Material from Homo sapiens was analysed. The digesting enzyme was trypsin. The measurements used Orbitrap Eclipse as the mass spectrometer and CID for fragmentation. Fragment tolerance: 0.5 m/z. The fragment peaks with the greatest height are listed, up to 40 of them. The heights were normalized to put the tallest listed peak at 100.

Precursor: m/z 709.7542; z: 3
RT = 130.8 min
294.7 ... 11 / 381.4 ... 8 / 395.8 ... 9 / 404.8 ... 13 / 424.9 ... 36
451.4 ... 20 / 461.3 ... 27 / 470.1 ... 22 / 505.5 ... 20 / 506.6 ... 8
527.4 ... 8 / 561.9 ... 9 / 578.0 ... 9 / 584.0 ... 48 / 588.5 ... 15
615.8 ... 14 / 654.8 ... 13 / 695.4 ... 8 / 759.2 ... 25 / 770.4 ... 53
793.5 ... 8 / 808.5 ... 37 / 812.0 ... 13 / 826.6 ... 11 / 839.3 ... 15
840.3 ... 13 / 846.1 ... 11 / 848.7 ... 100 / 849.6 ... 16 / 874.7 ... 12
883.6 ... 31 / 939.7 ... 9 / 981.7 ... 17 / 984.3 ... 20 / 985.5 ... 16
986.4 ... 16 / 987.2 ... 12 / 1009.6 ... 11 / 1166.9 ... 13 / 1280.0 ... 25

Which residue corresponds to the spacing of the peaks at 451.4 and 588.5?
The gap equals 137.1 and corresponds to histidine (H), which has a residue mass of 137.1.

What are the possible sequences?
[TMTpro]-AFTTTLNLLPYHK[TMTpro]
Probability: 0.99

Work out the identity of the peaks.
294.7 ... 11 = ? / 381.4 ... 8 = ? / 395.8 ... 9 = ? / 404.8 ... 13 = ? / 424.9 ... 36 = y4^2+
451.4 ... 20 = y1 / 461.3 ... 27 = ? / 470.1 ... 22 = ? / 505.5 ... 20 = b2-H2O / 506.6 ... 8 = b2-H2O iso1
527.4 ... 8 = b7^2+ / 561.9 ... 9 = ? / 578.0 ... 9 = ? / 584.0 ... 48 = b8^2+ / 588.5 ... 15 = y2
615.8 ... 14 = ? / 654.8 ... 13 = ? / 695.4 ... 8 = ? / 759.2 ... 25 = ? / 770.4 ... 53 = b11^2+
793.5 ... 8 = ? / 808.5 ... 37 = ? / 812.0 ... 13 = ? / 826.6 ... 11 = b5 / 839.3 ... 15 = b12^2+
840.3 ... 13 = ? / 846.1 ... 11 = ? / 848.7 ... 100 = y4 / 849.6 ... 16 = y4 iso1 / 874.7 ... 12 = ?
883.6 ... 31 = ? / 939.7 ... 9 = b6 / 981.7 ... 17 = ? / 984.3 ... 20 = ? / 985.5 ... 16 = ?
986.4 ... 16 = ? / 987.2 ... 12 = ? / 1009.6 ... 11 = ? / 1166.9 ... 13 = b8 / 1280.0 ... 25 = b9

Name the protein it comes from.
Nardilysin (NRDC, O43847), residues 1136 to 1148.

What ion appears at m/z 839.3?
mz=839.3; ion=b12^2+; description=the first 12 residues (AFTTTLNLLPYH), charge 2+

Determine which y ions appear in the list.
y1, y2 and y4.